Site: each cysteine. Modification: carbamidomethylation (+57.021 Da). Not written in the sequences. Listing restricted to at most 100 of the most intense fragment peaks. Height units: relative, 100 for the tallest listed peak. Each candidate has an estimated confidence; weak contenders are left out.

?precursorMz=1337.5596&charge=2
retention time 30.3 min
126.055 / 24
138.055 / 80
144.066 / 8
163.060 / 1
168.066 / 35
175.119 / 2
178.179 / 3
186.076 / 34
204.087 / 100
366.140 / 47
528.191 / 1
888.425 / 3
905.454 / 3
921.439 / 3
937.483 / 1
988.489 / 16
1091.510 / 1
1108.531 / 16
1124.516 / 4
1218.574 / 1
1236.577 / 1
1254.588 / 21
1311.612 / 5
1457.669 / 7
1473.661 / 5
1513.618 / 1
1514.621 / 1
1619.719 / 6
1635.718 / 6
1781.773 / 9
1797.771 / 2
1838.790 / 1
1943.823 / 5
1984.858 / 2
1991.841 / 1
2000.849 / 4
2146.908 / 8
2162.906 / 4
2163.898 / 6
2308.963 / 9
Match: unassigned
Neutral mass: 2673.105 Da

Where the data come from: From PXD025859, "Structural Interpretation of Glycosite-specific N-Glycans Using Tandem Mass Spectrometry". Conditions of this sample: organism: Mus musculus; material: brain; treatment: sialidase. Protease: trypsin. The spectra come from Orbitrap Fusion Lumos, and fragmentation was by HCD.